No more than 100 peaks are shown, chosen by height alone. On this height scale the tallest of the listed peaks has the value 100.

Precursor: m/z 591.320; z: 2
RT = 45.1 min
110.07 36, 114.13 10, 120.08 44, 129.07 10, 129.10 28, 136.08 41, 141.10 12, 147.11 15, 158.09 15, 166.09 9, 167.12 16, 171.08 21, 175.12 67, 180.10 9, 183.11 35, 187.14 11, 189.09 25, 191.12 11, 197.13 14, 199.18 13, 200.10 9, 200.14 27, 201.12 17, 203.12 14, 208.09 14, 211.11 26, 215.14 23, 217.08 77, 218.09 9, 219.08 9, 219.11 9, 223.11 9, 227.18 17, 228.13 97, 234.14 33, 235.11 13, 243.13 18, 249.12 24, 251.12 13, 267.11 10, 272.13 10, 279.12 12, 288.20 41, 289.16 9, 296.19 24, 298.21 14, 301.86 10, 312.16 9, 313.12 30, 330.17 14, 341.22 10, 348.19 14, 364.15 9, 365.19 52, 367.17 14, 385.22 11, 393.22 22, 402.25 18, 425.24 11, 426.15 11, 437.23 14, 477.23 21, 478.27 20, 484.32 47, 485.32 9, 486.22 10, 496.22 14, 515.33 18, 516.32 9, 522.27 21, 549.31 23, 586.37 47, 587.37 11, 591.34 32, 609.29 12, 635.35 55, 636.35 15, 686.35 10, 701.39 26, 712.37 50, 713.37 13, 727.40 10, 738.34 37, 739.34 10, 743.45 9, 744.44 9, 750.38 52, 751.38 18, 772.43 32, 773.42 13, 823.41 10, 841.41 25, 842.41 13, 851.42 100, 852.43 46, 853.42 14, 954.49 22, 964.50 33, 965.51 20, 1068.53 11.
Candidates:
1) LNLEYAIMSK | good
Modified residues: none
Formula: C53H88N12O16S
Calculated monoisotopic mass: 1180.6162 Da
Matched intensity: 25%
Backbone bonds with an ion: 9 of 9
Ions assigned: 129.10 is y1-H2O+; 136.08 is imm(Y); 147.11 is y1+; 200.14 is a2+; 211.11 is b2-NH3+; 228.13 is b2+; 234.14 is y2+; 341.22 is b3+; 348.19 is int(YAI); 364.15 is int(EYA); 365.19 is y3+; 477.23 is int(LEYA); 478.27 is y4+; 549.31 is y5+; 686.35 is b6-H2O+; 712.37 is y6+; 713.37 is y6+ 13C; 841.41 is y7+; 842.41 is y7+ 13C; 954.49 is y8+; 1068.53 is y9+

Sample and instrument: The digesting enzyme was trypsin. Instrument used: Q Exactive. Fragmentation used: HCD.